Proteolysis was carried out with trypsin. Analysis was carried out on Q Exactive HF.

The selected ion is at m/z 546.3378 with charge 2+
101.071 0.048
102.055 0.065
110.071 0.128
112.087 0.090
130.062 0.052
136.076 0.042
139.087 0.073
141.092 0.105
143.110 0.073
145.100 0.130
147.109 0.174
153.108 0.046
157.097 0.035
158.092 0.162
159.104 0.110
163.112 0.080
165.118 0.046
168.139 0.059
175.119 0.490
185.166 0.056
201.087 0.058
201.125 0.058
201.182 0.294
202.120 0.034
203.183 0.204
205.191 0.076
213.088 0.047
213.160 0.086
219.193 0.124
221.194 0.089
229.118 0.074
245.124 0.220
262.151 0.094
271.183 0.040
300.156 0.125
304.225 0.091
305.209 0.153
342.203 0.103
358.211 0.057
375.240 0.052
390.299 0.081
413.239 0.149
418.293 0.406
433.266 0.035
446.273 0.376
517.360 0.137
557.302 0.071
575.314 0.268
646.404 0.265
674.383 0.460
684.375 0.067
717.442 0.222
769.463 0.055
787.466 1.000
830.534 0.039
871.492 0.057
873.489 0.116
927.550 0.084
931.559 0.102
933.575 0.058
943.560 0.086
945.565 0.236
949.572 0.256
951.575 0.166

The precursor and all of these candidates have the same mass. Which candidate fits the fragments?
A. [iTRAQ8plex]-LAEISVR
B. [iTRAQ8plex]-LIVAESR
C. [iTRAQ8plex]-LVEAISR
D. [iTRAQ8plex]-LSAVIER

C; [iTRAQ8plex]-LVEAISR.

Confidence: near certain
Ion assignments: imm(E) (102.06), imm(R-NH3) (112.09), y1-NH3 (158.09), y1 (175.12), y2-NH3 (245.12), y2 (262.15), int(VEA) (300.16), y3-NH3 (358.21), y3 (375.24), a1 (390.30), int(VEAI) (413.24), b1 (418.29), y4 (446.27), b2 (517.36), y5-H2O (557.30), y5 (575.31), b3 (646.40), y6 (674.38), b4 (717.44), b5 (830.53)